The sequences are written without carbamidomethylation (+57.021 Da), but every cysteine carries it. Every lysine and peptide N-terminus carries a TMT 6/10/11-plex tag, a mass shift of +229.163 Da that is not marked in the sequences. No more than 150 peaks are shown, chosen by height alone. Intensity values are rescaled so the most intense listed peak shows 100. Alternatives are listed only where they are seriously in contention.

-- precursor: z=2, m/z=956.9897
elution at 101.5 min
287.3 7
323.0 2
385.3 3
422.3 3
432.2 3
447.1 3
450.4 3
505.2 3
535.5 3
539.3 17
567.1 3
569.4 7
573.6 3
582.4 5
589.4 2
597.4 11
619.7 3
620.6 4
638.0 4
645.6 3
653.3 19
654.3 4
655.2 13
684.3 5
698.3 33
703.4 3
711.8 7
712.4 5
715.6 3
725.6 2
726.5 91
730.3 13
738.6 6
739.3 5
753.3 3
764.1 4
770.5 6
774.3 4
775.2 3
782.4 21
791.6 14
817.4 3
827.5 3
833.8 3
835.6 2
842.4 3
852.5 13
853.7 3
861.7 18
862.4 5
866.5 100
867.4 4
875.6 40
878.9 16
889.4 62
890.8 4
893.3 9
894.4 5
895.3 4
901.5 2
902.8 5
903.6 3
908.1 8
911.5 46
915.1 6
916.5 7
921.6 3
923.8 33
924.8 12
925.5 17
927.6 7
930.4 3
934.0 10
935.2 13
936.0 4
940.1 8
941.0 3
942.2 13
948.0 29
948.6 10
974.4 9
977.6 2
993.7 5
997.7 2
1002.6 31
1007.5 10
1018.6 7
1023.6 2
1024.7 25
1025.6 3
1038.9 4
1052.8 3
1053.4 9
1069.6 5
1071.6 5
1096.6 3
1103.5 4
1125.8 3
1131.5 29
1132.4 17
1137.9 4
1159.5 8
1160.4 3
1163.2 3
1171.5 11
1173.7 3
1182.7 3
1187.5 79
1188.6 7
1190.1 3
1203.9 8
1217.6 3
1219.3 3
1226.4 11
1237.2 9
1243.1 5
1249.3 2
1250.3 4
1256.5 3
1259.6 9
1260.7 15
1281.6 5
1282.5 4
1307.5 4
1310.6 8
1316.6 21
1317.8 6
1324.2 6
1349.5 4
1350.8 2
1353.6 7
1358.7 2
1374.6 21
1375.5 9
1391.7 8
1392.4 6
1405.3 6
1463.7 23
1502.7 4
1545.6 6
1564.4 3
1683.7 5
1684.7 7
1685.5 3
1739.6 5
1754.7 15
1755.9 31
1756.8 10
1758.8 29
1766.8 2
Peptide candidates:
1. GYFEYIEENKY [99%]
PTMs: only the fixed ones
Error: -0.6 ppm
Intensity explained: 48%
Bond coverage: 10 of 10
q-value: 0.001
Species: Homo sapiens
Neutral mass: 1911.965 Da
Cleavage: one end was not made by the enzyme
Fragment ions: {"866.5": "b_10^2", "726.5": "b_4", "1187.5": "y_7", "889.4": "b_5", "911.5": "y_5", "698.3": "a_4", "1002.6": "b_6", "1131.5": "b_7", "948.0": "parent-18^2", "1024.7": "y_6", "1463.7": "y_9", "1374.6": "b_9", "782.4": "y_4", "1316.6": "y_8", "653.3": "y_3", "1132.4": "b_7+i", "539.3": "y_2", "1260.7": "b_8", "597.4": "b_3", "1007.5": "y_6-17", "1375.5": "b_9+i", "287.3": "b_1", "1188.6": "y_7+i", "1317.8": "y_8+i", "654.3": "y_3+i", "422.3": "a_2", "432.2": "b_2-18", "1025.6": "y_6+i"}

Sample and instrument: The sample was prepared from Homo sapiens. The enzyme used for digestion was trypsin. Spectra were acquired by CID fragmentation; the instrument was Orbitrap Fusion Lumos. MS2 resolution: low (0.5 m/z tolerance).